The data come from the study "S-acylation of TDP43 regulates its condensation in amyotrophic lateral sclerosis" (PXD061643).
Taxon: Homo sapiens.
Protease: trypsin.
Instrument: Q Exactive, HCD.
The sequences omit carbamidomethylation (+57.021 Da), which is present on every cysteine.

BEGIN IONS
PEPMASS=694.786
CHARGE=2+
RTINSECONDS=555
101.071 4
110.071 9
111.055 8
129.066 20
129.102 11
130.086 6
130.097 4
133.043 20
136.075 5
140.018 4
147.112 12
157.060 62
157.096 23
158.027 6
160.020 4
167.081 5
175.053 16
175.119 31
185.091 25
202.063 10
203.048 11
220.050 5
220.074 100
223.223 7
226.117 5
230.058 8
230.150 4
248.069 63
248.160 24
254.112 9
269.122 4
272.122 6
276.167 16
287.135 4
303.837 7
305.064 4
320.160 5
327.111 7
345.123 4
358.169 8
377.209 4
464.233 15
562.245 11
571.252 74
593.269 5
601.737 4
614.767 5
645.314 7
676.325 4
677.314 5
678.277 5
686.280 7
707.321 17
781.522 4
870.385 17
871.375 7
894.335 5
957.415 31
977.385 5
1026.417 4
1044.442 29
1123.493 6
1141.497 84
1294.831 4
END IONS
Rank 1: CSPSSYNESETK
Estimated confidence: firm, 99%
Elemental formula: C55H85N15O25S
Calculated monoisotopic mass: 1387.5562 Da
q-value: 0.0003
Organism: Homo sapiens
Cleavage: one end was not made by the enzyme
Stretches of unproven order: S9-E10
Ions assigned: 129.102 is y1-H2O, 130.086 is y1-NH3, 133.043 is a1, 136.075 is Y immonium, 147.112 is y1, 157.096 is internal SP-CO, 167.081 is internal SP-H2O, 185.091 is internal SP, 220.074 is a2, 230.058 is b2-H2O, 230.150 is y2-H2O, 248.069 is b2, 248.160 is y2, 254.112 is internal SPS-H2O, 272.122 is internal SPS, 327.111 is b3-H2O, 345.123 is b3, 464.233 is y4, 562.245 is y10-H2O^2+, 571.252 is y10^2+, 593.269 is y5, 614.767 is y11^2+, 707.321 is y6, 870.385 is y7, 957.415 is y8, 1044.442 is y9, 1123.493 is y10-H2O, 1141.497 is y10